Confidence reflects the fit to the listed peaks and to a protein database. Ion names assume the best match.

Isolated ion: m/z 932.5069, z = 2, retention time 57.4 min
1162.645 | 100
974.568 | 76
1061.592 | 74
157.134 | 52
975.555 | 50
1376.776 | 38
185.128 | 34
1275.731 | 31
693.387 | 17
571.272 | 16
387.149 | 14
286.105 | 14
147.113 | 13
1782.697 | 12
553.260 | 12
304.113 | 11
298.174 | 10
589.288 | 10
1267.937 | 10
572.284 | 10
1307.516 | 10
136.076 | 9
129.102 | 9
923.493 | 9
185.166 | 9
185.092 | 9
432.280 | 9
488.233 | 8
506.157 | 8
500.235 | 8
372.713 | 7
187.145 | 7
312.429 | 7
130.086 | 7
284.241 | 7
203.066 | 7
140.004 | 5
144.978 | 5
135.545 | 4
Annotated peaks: {"147.113": "y1", "432.280": "y4", "693.387": "y6", "974.568": "y9", "1061.592": "y10", "1162.645": "y11", "1275.731": "y12", "1376.776": "y13", "185.128": "b2", "488.233": "b5", "589.288": "b6", "129.102": "y1-18", "130.086": "y1-17", "571.272": "b6-18", "157.134": "a2", "923.493": "prec-18^2", "185.092": "internal SP", "203.066": "internal SD", "286.105": "internal SDT-18", "298.174": "internal SPL", "304.113": "internal SDT", "572.284": "b6-18 iso1"}
Call: AISDTTLTSPLANFTALK
Match confidence: 99%
Mods: none
Molecular formula: C83H138N20O28
Theoretical neutral mass: 1862.9989 Da
Precursor mass error: +0.2 ppm
Observed mass: 1862.999 Da
Order taken from the database: A1-I2, S3-T5, P10-A12, N13-F14, T15-L17

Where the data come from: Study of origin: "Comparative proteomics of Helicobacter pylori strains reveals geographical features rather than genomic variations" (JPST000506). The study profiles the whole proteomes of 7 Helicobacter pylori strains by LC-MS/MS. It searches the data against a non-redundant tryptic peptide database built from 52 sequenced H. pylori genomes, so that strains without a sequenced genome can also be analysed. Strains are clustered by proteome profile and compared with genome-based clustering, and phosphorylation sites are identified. Sample details: organism: Helicobacter pylori. The proteins underwent trypsin digestion.